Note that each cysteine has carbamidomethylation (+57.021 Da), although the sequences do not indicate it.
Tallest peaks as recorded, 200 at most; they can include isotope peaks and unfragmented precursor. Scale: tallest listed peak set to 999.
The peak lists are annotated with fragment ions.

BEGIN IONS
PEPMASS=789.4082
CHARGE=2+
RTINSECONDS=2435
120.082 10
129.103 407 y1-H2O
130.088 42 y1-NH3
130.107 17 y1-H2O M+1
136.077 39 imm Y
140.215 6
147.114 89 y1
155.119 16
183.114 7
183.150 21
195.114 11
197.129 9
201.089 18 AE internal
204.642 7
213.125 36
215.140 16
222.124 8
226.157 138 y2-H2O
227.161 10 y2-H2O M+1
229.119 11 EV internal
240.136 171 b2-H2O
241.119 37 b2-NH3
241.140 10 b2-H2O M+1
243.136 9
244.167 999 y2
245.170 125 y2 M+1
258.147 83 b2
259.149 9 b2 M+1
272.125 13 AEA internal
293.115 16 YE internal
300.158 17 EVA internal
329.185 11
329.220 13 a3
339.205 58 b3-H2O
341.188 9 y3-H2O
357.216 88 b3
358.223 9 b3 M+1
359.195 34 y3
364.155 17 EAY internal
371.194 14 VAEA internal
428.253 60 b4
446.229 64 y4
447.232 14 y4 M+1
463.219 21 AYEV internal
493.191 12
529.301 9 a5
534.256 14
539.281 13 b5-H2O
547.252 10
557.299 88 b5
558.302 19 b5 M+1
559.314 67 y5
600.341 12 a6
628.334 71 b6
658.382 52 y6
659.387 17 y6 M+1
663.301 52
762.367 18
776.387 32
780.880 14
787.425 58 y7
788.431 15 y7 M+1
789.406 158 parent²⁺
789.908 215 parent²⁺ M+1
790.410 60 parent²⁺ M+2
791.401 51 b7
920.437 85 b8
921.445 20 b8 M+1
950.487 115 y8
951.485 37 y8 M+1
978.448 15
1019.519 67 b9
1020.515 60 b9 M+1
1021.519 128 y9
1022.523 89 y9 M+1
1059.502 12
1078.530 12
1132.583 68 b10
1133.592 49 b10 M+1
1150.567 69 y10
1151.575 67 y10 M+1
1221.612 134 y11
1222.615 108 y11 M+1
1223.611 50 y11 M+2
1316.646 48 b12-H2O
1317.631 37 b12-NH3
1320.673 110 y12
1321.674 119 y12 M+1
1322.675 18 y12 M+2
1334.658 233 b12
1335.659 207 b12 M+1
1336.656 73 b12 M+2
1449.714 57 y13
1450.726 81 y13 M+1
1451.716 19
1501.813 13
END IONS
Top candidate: KEVAEAYEVLSDPK
Certainty: firm, 99%
Mods: none; Formula: C70H112N16O25; Calculated monoisotopic mass: 1576.7985 Da; Share of listed intensity explained: 94%; Bond coverage: 13 of 13; From protein: DnaJ homolog subfamily B member 4 (DNAJB4, Q9UDY4)

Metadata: The sample analysed here came from Homo sapiens. Ions fragmented via HCD.